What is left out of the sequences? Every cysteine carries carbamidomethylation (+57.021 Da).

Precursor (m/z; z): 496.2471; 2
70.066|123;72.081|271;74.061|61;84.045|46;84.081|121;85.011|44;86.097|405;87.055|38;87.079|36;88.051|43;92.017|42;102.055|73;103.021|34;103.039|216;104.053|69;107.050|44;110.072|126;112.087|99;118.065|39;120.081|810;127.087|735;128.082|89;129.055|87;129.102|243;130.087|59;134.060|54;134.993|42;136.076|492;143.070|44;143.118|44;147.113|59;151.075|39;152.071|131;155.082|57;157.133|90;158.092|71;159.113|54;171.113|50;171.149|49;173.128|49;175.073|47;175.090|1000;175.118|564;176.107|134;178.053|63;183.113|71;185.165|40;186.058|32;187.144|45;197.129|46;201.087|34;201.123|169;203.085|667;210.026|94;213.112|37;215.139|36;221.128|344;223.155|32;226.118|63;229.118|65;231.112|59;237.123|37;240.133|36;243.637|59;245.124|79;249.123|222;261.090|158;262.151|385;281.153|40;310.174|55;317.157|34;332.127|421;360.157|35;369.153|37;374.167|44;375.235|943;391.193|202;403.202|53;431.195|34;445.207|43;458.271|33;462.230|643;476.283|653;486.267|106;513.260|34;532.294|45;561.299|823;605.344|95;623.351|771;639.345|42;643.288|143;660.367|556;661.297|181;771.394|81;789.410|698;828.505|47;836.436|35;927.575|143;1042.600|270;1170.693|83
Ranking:
1. AMEVVASER [high, 98%]
Precursor mass error: -0.8 ppm
Intensity explained: 38%
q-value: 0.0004
Neutral mass: 990.480 Da
Residues the ladder does not order: A1-M2, S7-E8
Labelled peaks: 72.081 (immonium V), 84.045 (immonium E-H2O), 102.055 (immonium E), 104.053 (immonium M), 112.087 (immonium R-NH3), 158.092 (y1-NH3), 175.090 (a2), 175.118 (y1), 203.085 (b2), 281.153 (y5++), 332.127 (b3), 360.157 (int MEV), 374.167 (y3-NH3), 391.193 (y3), 403.202 (a4), 431.195 (b4), 445.207 (y4-NH3), 462.230 (y4), 561.299 (y5), 660.367 (y6), 771.394 (y7-H2O), 789.410 (y7)

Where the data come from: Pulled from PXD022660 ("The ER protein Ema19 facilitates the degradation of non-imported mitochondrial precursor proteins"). The study covers Chlamydomonas reinhardtii and Saccharomyces cerevisiae. Recorded for this sample: material: cell lysate; medium: full medium with 2% glucose; extract: GFP-Trap co-immunoprecipitation, on-bead tryptic digest. The protease here was trypsin. The instrument in this experiment was Q Exactive HF. Processing: isotope clusters collapsed and converted to charge 1; other peaks left as measured.